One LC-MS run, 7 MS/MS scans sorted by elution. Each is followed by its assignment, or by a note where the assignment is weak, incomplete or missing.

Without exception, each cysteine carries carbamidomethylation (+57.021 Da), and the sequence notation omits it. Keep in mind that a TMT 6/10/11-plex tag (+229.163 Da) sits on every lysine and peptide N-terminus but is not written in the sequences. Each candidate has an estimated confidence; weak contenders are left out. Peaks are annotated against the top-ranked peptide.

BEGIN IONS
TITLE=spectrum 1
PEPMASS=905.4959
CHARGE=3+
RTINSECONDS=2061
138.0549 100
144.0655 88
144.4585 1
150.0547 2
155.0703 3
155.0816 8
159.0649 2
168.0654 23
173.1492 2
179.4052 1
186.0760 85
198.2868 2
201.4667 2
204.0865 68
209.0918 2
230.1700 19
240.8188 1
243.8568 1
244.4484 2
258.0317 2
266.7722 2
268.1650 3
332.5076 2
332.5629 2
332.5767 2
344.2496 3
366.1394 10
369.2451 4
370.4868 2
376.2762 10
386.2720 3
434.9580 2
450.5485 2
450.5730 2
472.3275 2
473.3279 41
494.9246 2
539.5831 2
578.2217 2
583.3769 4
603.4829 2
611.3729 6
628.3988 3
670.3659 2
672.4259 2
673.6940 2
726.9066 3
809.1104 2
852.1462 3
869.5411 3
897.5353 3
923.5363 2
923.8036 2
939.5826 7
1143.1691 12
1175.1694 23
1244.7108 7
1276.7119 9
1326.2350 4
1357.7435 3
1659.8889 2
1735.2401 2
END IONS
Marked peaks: y1 +K at 376.2762, y2 +P at 473.3279, y4 +AQ at 672.4259, y7 +PGL at 939.5826, y12^2+ at 726.9066, b1 +R at 386.2720, b3 +LE at 628.3988, b6 +PTA at 897.5353, b10^2+ at 670.3659, y3-H2O at 583.3769, b3-NH3 at 611.3729, a6 at 869.5411, oxonium HexNAc fragment at 138.0549, oxonium HexNAc fragment at 144.0655, oxonium HexNAc-2H2O at 168.0654, oxonium HexNAc-H2O at 186.0760, oxonium HexNAc at 204.0865, oxonium HexHexNAc at 366.1394, Y0^2+ at 1175.1694, Y1^2+ at 1276.7119, precursor^2+ at 1357.7435, internal-PG at 155.0816, internal-PGL at 268.1650, tag ion at 230.1700
Proposed sequence: RLEPTAPPTM[+15.9949]APGLAQPK with O-linked sugar of composition HexNAc1Hex1 (+365.132 Da); the site is not settled
Match confidence: probable, 90%
Measured neutral mass: 2713.466 Da

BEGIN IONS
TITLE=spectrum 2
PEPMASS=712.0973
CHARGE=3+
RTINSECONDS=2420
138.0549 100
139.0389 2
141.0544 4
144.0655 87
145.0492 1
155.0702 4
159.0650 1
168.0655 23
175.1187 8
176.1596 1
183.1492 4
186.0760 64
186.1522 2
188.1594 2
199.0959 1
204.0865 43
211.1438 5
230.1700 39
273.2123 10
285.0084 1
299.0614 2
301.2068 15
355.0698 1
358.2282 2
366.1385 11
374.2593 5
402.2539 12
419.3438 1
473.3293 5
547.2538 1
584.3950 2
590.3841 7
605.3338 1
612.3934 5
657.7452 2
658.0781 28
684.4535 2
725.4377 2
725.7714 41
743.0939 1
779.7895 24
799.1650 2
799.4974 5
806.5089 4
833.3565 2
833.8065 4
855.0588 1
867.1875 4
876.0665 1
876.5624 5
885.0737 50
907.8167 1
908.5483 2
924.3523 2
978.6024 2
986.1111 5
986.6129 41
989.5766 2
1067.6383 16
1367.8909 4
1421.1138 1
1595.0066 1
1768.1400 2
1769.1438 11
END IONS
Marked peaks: none made
Proposed sequence: no confident match
Measured neutral mass: 2133.270 Da

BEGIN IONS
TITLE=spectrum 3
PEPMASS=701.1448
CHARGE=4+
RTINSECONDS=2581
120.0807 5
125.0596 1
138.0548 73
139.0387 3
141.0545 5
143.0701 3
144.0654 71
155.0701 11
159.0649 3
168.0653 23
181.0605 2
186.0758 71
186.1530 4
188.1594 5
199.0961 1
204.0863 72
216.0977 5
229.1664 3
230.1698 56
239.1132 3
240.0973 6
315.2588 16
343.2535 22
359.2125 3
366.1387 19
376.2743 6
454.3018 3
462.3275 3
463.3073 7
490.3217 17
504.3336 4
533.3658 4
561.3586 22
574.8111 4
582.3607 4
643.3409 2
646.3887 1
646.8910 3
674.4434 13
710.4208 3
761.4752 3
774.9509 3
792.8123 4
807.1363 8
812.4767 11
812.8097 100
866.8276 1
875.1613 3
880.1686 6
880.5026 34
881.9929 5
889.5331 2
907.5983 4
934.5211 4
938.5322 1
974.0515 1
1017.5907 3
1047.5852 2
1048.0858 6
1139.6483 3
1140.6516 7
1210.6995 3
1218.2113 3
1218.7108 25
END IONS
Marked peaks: y1 +K at 376.2743, y2 +S at 463.3073, y4 +SK at 907.5983, y4^2+ at 454.3018, y6^2+ +QQ at 582.3607, y7^2+ +Q at 646.3887, y8^2+ +Q at 710.4208, y11^2+ +SQQ at 881.9929, y12^2+ +I at 938.5322, y13^2+ +A at 974.0515, y14^2+ +F at 1047.5852, b1 +I at 343.2535, b2 +F at 490.3217, b3 +A at 561.3586, b4 +I at 674.4434, b5 +S at 761.4752, b6 +Q at 889.5331, b7 +Q at 1017.5907, a1 at 315.2588, a2 at 462.3275, a3 at 533.3658, oxonium HexNAc fragment at 138.0548, oxonium HexNAc fragment at 144.0654, oxonium HexNAc-2H2O at 168.0653, oxonium HexNAc-H2O at 186.0758, oxonium HexNAc at 204.0863, oxonium HexHexNAc at 366.1387, Y0^3+ at 812.8097, Y1^3+ at 880.5026, Y0^2+ at 1218.7108, precursor^3+ at 934.5211, internal-SQ at 216.0977, imm(F) at 120.0807, tag ion at 230.1698, y14^2+ M+1 at 1048.0858
Proposed sequence: IFAISQQQQQQSKSK + O-linked sugar of composition HexNAc1Hex1 (+365.132 Da) (site open)
Match confidence: probable, 90%
Measured neutral mass: 2800.550 Da

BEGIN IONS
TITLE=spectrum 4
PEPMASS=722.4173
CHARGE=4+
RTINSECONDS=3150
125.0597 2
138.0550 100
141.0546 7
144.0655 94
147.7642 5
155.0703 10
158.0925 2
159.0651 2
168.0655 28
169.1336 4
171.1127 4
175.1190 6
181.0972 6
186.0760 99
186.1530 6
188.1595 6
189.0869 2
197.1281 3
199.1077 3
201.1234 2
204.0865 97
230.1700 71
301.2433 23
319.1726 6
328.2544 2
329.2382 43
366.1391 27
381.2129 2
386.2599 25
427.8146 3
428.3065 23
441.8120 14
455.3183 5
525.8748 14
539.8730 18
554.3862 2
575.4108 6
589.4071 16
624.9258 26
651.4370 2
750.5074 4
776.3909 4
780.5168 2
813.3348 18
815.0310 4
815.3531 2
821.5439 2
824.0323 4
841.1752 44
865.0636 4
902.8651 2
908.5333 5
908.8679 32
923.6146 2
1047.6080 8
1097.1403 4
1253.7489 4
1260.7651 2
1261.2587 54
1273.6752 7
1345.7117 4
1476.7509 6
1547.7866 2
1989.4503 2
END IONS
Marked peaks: y1 +R at 175.1190, y3 +GS at 319.1726, y7 at 776.3909, y12 at 1273.6752, y18^2+ at 1047.6080, y19^2+ +V at 1097.1403, b1 +V at 329.2382, b2 +V at 428.3065, b4^2+ +PK at 441.8120, b6^2+ +PV at 539.8730, b7^2+ +V at 589.4071, b8^2+ +A at 624.9258, b11^2+ +PTL at 780.5168, b12^2+ +S at 824.0323, y1-NH3 at 158.0925, b12-H2O^2+ at 815.0310, a1 at 301.2433, oxonium HexNAc fragment at 138.0550, oxonium HexNAc fragment at 144.0655, oxonium HexNAc-2H2O at 168.0655, oxonium HexNAc-H2O at 186.0760, oxonium HexNAc at 204.0865, oxonium HexHexNAc at 366.1391, Y0^3+ at 841.1752, Y1^3+ at 908.8679, Y0^2+ at 1261.2587, internal-VP-CO at 169.1336, internal-VA at 171.1127, internal-PT-H2O at 181.0972, internal-VP at 197.1281, internal-PT at 199.1077, internal-LS at 201.1234, internal-PK at 455.3183, internal-VPK at 554.3862, internal-VPKP at 651.4370, internal-PKPVV at 750.5074, internal-PKPVVA at 821.5439, tag ion at 230.1700
Proposed sequence: VVPKPVVAPTLSVVQTEGSR + O-linked sugar of composition HexNAc1Hex1 (+365.132 Da) (site open)
Match confidence: probable, 90%
Measured neutral mass: 2885.640 Da

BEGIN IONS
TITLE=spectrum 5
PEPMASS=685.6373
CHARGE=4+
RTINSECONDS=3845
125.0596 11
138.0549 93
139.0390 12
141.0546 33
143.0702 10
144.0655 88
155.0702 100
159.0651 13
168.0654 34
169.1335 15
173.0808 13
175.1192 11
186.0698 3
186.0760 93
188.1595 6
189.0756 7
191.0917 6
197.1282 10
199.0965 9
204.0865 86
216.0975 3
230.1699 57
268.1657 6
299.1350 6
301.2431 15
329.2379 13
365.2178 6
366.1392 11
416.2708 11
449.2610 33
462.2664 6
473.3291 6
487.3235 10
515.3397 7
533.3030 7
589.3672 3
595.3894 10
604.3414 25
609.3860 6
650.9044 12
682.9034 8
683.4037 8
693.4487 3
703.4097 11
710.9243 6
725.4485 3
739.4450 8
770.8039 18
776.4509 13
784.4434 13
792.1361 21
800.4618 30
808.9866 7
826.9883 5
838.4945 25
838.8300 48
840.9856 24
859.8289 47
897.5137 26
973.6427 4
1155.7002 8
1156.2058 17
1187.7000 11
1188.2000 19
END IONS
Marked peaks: y1 +R at 175.1192, y4 +SSL at 462.2664, y5 +A at 533.3030, y6 +A at 604.3414, y7 +V at 703.4097, y8 +P at 800.4618, y9 +P at 897.5137, y9^2+ at 449.2610, b1 +V at 329.2379, b2 +S at 416.2708, b3 +V at 515.3397, b5 +TK at 973.6427, b5^2+ at 487.3235, b7^2+ +PF at 609.3860, b8^2+ +M[+15.9949] at 682.9034, b9^2+ +L at 739.4450, a1 at 301.2431, oxonium HexNAc fragment at 138.0549, oxonium HexNAc fragment at 144.0655, oxonium HexNAc-2H2O at 168.0654, oxonium HexNAc-H2O at 186.0760, oxonium HexNAc at 204.0865, oxonium HexHexNAc at 366.1392, Y0^3+ at 792.1361, Y1^3+ at 859.8289, Y0^2+ at 1187.7000, internal-PV-CO at 169.1335, internal-PV at 197.1282, internal-PVA at 268.1657, internal-PPVA at 365.2178, tag ion at 230.1699, b8^2+ M+1 at 683.4037, Y0^2+ M+1 at 1188.2000
Proposed sequence: VSVTKPFM[+15.9949]LPPVAASSLR plus O-linked sugar of composition HexNAc1Hex1 (+365.132 Da), site not determined
Match confidence: probable, 90%
Measured neutral mass: 2738.520 Da

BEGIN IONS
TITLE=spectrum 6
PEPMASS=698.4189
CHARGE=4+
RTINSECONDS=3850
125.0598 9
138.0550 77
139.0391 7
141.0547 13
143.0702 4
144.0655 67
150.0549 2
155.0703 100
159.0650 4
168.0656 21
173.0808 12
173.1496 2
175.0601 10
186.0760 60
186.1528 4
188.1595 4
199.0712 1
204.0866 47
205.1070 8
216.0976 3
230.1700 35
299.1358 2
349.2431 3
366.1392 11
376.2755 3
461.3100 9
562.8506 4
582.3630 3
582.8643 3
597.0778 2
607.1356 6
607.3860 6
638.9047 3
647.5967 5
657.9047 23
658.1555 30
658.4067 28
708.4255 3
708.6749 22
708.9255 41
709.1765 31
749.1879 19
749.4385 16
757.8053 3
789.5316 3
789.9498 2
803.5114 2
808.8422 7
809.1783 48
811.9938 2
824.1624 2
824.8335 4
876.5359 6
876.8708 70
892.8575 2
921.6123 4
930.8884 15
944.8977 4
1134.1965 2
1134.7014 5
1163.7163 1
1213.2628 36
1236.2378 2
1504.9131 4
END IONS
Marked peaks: none made
Proposed sequence: unidentified
Measured neutral mass: 2789.646 Da

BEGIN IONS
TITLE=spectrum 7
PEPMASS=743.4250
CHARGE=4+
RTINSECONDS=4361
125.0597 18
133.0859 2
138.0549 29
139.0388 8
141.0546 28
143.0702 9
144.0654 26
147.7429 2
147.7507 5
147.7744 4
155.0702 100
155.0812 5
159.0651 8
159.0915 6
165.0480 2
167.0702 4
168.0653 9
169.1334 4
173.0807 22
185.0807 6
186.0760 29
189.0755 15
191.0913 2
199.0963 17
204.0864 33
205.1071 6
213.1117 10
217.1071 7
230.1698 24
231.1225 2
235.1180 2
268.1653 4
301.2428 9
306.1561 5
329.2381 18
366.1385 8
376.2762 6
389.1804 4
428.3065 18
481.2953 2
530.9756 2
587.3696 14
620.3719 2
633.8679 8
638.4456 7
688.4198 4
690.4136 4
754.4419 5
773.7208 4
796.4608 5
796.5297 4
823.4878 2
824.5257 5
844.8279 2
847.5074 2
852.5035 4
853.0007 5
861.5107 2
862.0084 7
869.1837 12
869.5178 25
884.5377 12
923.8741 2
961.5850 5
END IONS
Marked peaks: y1 +K at 376.2762, y3 +PN at 587.3696, y4 +T at 688.4198, y6 +PV at 884.5377, b1 +V at 329.2381, b2 +V at 428.3065, b4 +PL at 638.4456, b5 +W at 824.5257, b6 +H at 961.5850, b6^2+ at 481.2953, b9^2+ +PAH at 633.8679, b10^2+ +L at 690.4136, b11^2+ +Q at 754.4419, b13^2+ +TL at 861.5107, b12-NH3^2+ at 796.4608, b13-H2O^2+ at 852.5035, b13-NH3^2+ at 853.0007, a1 at 301.2428, a5 at 796.5297, oxonium HexNAc fragment at 138.0549, oxonium HexNAc fragment at 144.0654, oxonium HexNAc-2H2O at 168.0653, oxonium HexNAc-H2O at 186.0760, oxonium HexNAc at 204.0864, oxonium HexHexNAc at 366.1385, Y0^3+ at 869.1837, internal-HP at 235.1180, internal-HPA at 306.1561, imm(W) at 159.0915, tag ion at 230.1698, Y0^3+ M+1 at 869.5178
Proposed sequence: VVPLWHPAHLQTLPVTPNK plus O-linked sugar of composition HexNAc1Hex1 (+365.132 Da), site not determined
Match confidence: probable, 90%
Measured neutral mass: 2969.671 Da

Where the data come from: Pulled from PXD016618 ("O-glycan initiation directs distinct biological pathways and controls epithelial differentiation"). Species of origin: Homo sapiens. The study asks which biological pathways depend on each of the three main O-glycan initiating enzymes (GalNAc-T1, T2, T3) in keratinocytes. Isogenic HaCaT knockout lines were compared with wild type using transcriptomics, phosphoproteomics and differential O-glycoproteomics. These runs are high pH fractions of one TMT10plex-labelled mix of wild type and knockout clones, enriched for O-glycopeptides by Jacalin lectin. Recorded for this sample: run type: fraction series; strain: HaCaT; material: keratinocyte cell line; extract: Jacalin lectin enriched desialylated O-glycopeptides; method: TMT10plex, Orbitrap Fusion, HCD/ETD; mixed conditions: wild type, GALNT1 knockout, GALNT2 knockout, GALNT3 knockout (three clones each); fraction: high pH fraction 8. Proteins were subjected to digestion with trypsin.